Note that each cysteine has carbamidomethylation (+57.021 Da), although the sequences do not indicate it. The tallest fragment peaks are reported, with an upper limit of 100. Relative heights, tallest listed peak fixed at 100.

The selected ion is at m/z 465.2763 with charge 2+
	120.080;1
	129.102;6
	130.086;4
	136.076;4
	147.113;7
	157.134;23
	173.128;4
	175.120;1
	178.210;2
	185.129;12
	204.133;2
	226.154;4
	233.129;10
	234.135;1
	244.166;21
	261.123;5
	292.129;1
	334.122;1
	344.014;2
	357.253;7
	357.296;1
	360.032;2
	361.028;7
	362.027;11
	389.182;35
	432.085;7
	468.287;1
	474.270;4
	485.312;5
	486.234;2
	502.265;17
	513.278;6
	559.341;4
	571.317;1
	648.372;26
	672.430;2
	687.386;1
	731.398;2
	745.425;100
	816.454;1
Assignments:
147.11,y1 +K
244.17,y2 +P
357.25,y3 +L
485.31,y4 +Q
648.37,y5 +Y
745.43,y6 +P
816.45,y7 +A
185.13,b2 +LA
129.10,y1-H2O
130.09,y1-NH3
226.15,y2-H2O
468.29,y4-NH3
157.13,a2
233.13,PY-CO internal
261.12,PY internal
292.13,YQ internal
389.18,PYQ internal
502.27,PYQL internal
136.08,imm. Y
Best hit: LAPYQLPK
Probability correct: 99%
Other possibilities: n/a
Elemental formula: C45H72N10O11 | Theoretical neutral mass: 928.5382 Da | Precursor error: -0.2 ppm | Bonds covered: 7 of 7 | Order not shown by the fragments: none

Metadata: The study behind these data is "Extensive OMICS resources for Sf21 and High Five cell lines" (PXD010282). Species in the dataset: Spodoptera frugiperda and Trichoplusia ni. Experimental condition: strain: High Five; material: cells; extract: tryptic peptides, high pH reversed-phase prefractionated; method: MaxQuant Andromeda peak list, HCD FTMS. Proteolytic enzyme: trypsin. Multiply charged fragments may be listed at their singly charged m/z, since the data were charge-deconvoluted.